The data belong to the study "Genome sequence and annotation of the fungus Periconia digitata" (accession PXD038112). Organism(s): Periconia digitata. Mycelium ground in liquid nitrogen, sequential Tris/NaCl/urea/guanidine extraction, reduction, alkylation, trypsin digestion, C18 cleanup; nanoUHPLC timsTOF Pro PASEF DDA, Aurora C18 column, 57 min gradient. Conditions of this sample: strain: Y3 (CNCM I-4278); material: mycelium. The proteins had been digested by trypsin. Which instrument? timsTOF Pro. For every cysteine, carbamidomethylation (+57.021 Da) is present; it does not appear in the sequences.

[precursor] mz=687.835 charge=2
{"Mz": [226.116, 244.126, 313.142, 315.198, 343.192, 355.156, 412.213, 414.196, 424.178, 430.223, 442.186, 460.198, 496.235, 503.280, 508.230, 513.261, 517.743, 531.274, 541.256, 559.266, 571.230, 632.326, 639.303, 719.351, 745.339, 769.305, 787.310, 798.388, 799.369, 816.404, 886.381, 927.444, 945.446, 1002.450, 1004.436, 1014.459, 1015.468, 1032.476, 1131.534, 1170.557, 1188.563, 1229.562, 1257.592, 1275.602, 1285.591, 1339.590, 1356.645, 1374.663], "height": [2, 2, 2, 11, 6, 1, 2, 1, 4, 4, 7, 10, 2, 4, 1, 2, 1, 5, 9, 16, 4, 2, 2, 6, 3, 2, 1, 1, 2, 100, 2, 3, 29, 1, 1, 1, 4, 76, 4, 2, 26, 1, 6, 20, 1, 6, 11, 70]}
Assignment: VSGVSEPSEEQVK (0.99)
Elemental formula: C57H95N15O24
Theoretical neutral mass: 1373.6674 Da
Backbone bonds with an ion: 9 of 12
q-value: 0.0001
Neutral mass: 1373.655 Da
Peptide ends: one end was not made by the enzyme
Stretches of unproven order: E10-K13
Fragment matches: b3-H2O at 226.116 | b3 at 244.126 | a4 at 315.198 | b4 at 343.192 | b5-H2O at 412.213 | b5 at 430.223 | y4 at 503.280 | y9-NH3²⁺ at 508.230 | a6 at 531.274 | b6-H2O at 541.256 | b6 at 559.266 | internal PSEEQ at 571.230 | y5 at 632.326 | y6 at 719.351 | y7-H2O at 798.388 | y7-NH3 at 799.369 | y7 at 816.404 | y8-H2O at 927.444 | y8 at 945.446 | y9-H2O at 1014.459 | y9-NH3 at 1015.468 | y9 at 1032.476 | y10 at 1131.534 | y11-H2O at 1170.557 | y11 at 1188.563 | y12-H2O at 1257.592 | y12 at 1275.602 | parent at 1374.663